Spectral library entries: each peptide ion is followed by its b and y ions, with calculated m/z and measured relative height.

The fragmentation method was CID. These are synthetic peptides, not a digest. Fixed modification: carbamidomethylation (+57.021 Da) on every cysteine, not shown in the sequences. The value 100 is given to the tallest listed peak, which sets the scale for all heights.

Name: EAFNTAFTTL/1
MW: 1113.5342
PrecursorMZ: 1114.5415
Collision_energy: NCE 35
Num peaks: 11
348.16 4 b3
462.20 3 b4
481.27 9 y4
563.25 22 b5
634.28 36 b6
653.35 7 y6
767.39 6 y7
781.35 54 b7
882.40 78 b8
914.46 25 y8
983.45 100 b9

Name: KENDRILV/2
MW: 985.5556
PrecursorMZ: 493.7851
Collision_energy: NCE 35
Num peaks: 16
231.17 6 y2
258.14 6 b2
308.19 4 y5²⁺
322.16 6 b5²⁺
365.22 4 y6²⁺
372.19 6 b3
378.70 17 b6²⁺
435.25 100 b7²⁺
487.21 21 b4
500.36 23 y4
615.38 6 y5
643.32 6 b5
729.43 38 y6
756.40 8 b6
858.47 63 y7
869.48 4 b7

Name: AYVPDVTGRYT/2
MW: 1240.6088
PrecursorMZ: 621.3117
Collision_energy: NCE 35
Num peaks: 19
235.11 21 b2
283.13 2 y2
334.18 21 b3
454.73 59 y8²⁺
480.25 2 b9²⁺
496.25 6 y4
504.26 19 y9²⁺
546.26 1 b5
561.78 22 b10²⁺
585.79 19 y10²⁺
597.30 11 y5
645.32 6 b6
696.37 3 y6
746.37 3 b7
811.39 2 y7
908.45 100 y8
959.49 4 b9
1007.52 5 y9
1122.56 2 b10

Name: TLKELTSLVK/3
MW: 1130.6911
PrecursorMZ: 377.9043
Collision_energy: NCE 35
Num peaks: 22
147.11 8 y1
215.14 30 b2
223.65 18 y4²⁺
236.64 2 b4²⁺
246.18 16 y2
274.18 16 y5²⁺
293.18 12 b5²⁺
330.72 4 y6²⁺
343.23 48 b3
359.27 30 y3
387.22 4 b7²⁺
395.24 2 y7²⁺
443.77 8 b8²⁺
446.30 92 y4
459.29 100 y8²⁺
472.28 12 b4
493.30 6 b9²⁺
515.83 18 y9²⁺
547.34 22 y5
585.36 14 b5
686.41 8 b6
789.47 2 y7

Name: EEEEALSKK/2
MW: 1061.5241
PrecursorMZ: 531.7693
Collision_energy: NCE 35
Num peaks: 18
259.09 9 b2
275.21 9 y2
338.21 5 y6²⁺
362.24 16 y3
388.14 7 b3
402.73 17 y7²⁺
458.72 21 b8²⁺
467.25 21 y8²⁺
475.32 31 y4
517.18 100 b4
546.36 22 y5
588.21 9 b5
675.40 26 y6
701.30 7 b6
788.33 9 b7
804.45 26 y7
916.43 17 b8
933.49 9 y8

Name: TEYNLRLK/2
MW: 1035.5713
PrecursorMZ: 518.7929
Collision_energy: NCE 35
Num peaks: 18
147.11 1 y1
231.10 36 b2
260.20 10 y2
322.22 2 y5²⁺
389.20 2 b6²⁺
394.16 7 b3
403.75 100 y6²⁺
416.30 18 y3
445.74 4 b7²⁺
468.27 21 y7²⁺
508.20 9 b4
529.38 17 y4
621.29 3 b5
643.42 39 y5
777.39 15 b6
806.49 99 y6
890.47 18 b7
935.53 2 y7

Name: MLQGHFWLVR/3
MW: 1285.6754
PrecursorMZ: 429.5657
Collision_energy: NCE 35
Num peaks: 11
245.13 14 b2
274.19 2 y2
360.71 5 y5²⁺
373.19 2 b3
387.27 6 y3
457.75 32 y7²⁺
521.78 2 y8²⁺
567.27 2 b5
573.35 5 y4
578.32 100 y9²⁺
720.42 4 y5

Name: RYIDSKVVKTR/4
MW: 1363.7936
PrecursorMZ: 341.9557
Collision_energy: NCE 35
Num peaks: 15
175.12 1 y1
273.18 100 y7³⁺
276.17 6 y2
301.70 4 y5²⁺
311.52 2 y8³⁺
320.17 7 b2
321.19 2 b8³⁺
365.75 2 y6²⁺
397.57 1 b10³⁺
403.57 2 y10³⁺
404.26 3 y3
409.27 8 y7²⁺
433.26 3 b3
466.78 10 y8²⁺
548.28 25 b4

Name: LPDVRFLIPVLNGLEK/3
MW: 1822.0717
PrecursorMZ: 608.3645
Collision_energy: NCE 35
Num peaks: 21
364.71 2 b6²⁺
421.25 16 b7²⁺
435.26 100 y8²⁺
477.79 29 b8²⁺
491.80 4 y9²⁺
526.32 3 b9²⁺
560.30 3 y5
575.85 5 b10²⁺
581.34 2 b5
632.39 2 b11²⁺
673.39 11 y6
728.41 3 b6
749.46 2 y13²⁺
772.46 4 y7
806.97 11 y14²⁺
838.99 1 b15²⁺
841.49 14 b7
855.50 9 y15²⁺
869.51 51 y8
954.58 40 b8
982.59 1 y9

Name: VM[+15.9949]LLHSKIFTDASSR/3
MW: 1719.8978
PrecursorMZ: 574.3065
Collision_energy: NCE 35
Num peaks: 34
175.12 1 y1
247.11 10 b2
262.15 2 y2
268.13 1 y5²⁺
318.65 2 y6²⁺
349.18 6 y3
360.20 11 b3
392.19 6 y7²⁺
413.24 15 b7²⁺
420.22 20 y4
448.73 4 y8²⁺
469.78 15 b8²⁺
473.28 7 b4
512.77 5 y9²⁺
535.25 32 y5
543.31 33 b9²⁺
556.29 47 y10²⁺
593.84 9 b10²⁺
610.34 9 b5
624.82 35 y11²⁺
636.29 43 y6
651.35 15 b11²⁺
681.36 22 y12²⁺
686.87 6 b12²⁺
697.37 10 b6
730.38 9 b13²⁺
737.90 100 y13²⁺
773.90 6 b14²⁺
783.36 38 y7
811.42 11 y14²⁺
825.47 10 b7
896.45 11 y8
938.55 5 b8
1024.54 1 y9

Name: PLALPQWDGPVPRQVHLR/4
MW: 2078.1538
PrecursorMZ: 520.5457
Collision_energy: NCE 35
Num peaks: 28
211.14 4 b2
213.13 2 y3²⁺
282.18 10 b3
302.52 6 y7³⁺
367.89 6 y9³⁺
386.90 31 y10³⁺
395.27 42 b4
404.75 2 y6²⁺
425.26 8 y3
453.28 13 y7²⁺
487.27 24 y12³⁺
492.32 9 b5
502.81 9 y8²⁺
529.95 3 y13³⁺
551.34 27 y9²⁺
562.31 29 y14³⁺
579.85 90 y10²⁺
620.38 47 b6
623.68 7 y16³⁺
637.36 100 y11²⁺
652.39 1 y5
661.37 1 y17³⁺
730.40 85 y12²⁺
794.43 1 y13²⁺
806.46 2 b7
842.96 1 y14²⁺
921.48 5 b8
978.50 1 b9

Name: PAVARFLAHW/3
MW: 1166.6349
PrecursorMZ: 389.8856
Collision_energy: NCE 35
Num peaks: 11
169.10 19 b2
205.10 25 y1
268.17 31 b3
321.69 12 b6²⁺
342.16 38 y2
413.19 12 y3
450.75 25 y7²⁺
482.28 88 b9²⁺
500.28 88 y8²⁺
535.80 100 y9²⁺
826.49 31 b8

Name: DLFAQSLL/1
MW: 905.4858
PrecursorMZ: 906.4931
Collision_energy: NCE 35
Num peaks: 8
376.19 4 b3
447.22 5 b4
460.28 5 y4
531.31 6 y5
575.28 10 b5
662.31 20 b6
678.38 5 y6
775.40 100 b7

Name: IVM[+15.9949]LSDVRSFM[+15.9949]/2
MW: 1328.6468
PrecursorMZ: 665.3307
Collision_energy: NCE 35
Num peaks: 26
213.16 9 b2
313.12 11 y2
328.17 2 y5²⁺
360.20 53 b3
385.68 7 y6²⁺
400.15 13 y3
429.19 11 y7²⁺
465.76 9 b8²⁺
473.28 24 b4
485.74 4 y8²⁺
509.27 5 b9²⁺
556.25 58 y4
559.25 100 y9²⁺
560.31 56 b5
582.81 44 b10²⁺
608.79 78 y10²⁺
655.32 91 y5
675.34 7 b6
770.35 64 y6
774.41 25 b7
857.38 93 y7
930.51 27 b8
970.47 64 y8
1017.54 16 b9
1117.50 33 y9
1164.61 58 b10